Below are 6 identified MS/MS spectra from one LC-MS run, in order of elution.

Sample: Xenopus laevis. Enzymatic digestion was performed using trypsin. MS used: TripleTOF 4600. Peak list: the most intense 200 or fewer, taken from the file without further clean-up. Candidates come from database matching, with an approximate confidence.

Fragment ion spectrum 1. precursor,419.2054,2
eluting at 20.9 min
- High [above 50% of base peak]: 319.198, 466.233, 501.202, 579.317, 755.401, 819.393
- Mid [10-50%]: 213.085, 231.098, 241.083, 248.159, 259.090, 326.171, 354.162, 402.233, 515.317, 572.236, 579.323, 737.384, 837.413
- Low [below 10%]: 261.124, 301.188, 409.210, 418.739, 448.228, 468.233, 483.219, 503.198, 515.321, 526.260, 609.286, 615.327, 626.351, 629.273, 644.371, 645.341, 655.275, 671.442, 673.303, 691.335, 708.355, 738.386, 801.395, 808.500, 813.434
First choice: EEIM[+15.9949]ATK (0.99)
Modified residues: oxidation on M4
Peak assignments:
a2	231.098
b2-H2O	241.083
y2	248.159
b2	259.090
internal IM[+15.9949]	261.124
y3-H2O	301.188
y3	319.198
b3-H2O	354.162
y4-CH4SO	402.233
y4-H2O	448.228
y4	466.233
b4-H2O	501.202
y5-CH4SO	515.317
b5-H2O	572.236
y5	579.317
y6-NH3	691.335
y6	708.355

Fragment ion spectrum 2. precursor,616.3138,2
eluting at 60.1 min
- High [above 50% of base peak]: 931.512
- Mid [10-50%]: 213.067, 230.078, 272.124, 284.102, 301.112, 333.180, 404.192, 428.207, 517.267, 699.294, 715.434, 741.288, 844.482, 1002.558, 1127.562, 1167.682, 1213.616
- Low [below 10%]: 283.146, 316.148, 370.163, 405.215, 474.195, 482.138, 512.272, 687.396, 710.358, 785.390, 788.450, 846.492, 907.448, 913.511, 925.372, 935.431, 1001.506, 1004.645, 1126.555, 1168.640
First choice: NDASEVVLAGEK (0.90)
Modified residues: none
Peak assignments:
b2	230.078
b3	301.112
y3-NH3	316.148
y3	333.180
y7	715.434
y8	844.482
y9-H2O	913.511
y9	931.512
y10	1002.558

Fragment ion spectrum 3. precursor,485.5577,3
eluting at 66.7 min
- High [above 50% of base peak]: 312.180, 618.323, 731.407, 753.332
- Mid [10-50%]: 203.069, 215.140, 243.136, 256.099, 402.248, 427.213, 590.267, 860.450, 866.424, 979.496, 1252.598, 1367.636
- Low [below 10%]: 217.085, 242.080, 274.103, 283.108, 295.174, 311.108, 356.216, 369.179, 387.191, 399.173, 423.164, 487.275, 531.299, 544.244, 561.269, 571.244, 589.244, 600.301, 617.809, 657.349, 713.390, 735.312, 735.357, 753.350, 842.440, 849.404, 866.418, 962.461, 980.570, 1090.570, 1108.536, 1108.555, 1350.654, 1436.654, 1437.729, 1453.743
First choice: SDGSELLYYDHR (0.99)
Modified residues: none
Peak assignments:
b2	203.069
b3-H2O	242.080
internal GSE	274.103
y2	312.180
internal ELL	356.216
internal GSEL	387.191
y3	427.213
b6-H2O	571.244
b6	589.244
y4	590.267
y10-H2O++	617.809
y5-H2O	735.312
y5	753.332
y6-NH3	849.404
y6	866.418
y7-NH3	962.461
y7	979.496
y8	1108.536
y10	1252.598
y11	1367.636

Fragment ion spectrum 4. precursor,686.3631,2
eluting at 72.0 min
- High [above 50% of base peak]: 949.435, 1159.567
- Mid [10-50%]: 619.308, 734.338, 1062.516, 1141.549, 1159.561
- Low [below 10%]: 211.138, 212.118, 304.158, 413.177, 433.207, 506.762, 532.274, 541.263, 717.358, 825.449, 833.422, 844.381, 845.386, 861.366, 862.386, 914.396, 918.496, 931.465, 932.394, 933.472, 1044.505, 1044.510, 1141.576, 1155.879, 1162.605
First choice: LVPLSQDSVEER (0.99)
Modified residues: none | Source protein: Nuclear pore complex protein Nup93 (nup93, Q7ZX96)
Peak assignments:
y2	304.158
y3	433.207
y4	532.274
internal PLSQD	541.263
y5	619.308
y6	734.338
y7-H2O	844.381
y7	862.386
y8-NH3	932.394
y8	949.435
y9-H2O	1044.505
y9	1062.516
y10-H2O	1141.549
y10	1159.561

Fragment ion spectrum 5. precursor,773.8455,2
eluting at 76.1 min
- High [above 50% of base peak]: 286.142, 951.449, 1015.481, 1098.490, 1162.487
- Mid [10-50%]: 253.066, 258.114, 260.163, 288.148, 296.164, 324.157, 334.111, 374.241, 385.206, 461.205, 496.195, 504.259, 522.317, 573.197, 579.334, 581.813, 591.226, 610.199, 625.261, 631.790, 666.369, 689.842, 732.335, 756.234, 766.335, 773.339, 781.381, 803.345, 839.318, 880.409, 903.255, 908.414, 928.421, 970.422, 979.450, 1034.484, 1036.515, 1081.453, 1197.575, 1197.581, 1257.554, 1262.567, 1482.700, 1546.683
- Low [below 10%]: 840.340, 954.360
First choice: ADVVM[+15.9949]SM[+15.9949]DSGDFIK (0.90)
Modified residues: oxidation on M5 and oxidation on M7 | Source protein: Hydroxysteroid dehydrogenase-like protein 2 (hsdl2, Q6PAY8)
Peak assignments:
b3	286.142
b4	385.206
y7	781.381
y8	928.421
y9-CH4SO	951.449
y10-CH4SO	1098.490
y10	1162.487
prec	1546.683

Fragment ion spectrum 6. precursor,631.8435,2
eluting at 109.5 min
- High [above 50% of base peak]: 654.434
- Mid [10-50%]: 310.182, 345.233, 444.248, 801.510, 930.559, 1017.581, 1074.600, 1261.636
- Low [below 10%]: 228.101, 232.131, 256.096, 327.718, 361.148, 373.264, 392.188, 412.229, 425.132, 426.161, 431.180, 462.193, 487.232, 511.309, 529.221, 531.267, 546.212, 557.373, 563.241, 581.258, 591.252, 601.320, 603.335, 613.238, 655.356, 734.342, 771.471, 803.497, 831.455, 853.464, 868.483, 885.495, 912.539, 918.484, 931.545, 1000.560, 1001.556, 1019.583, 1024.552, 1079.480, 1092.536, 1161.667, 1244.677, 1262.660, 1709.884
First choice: TSGSEFPLVLGR (0.90)
Modified residues: none
Peak assignments:
b3-H2O	228.101
y6++	327.718
y3	345.233
b5	462.193
y5	557.373
b6-H2O	591.252
y6	654.434
y7	801.510
y8-H2O	912.539
y8	930.559
y9-NH3	1000.560
y9-NH3 isotope	1001.556
y9	1017.581
y10	1074.600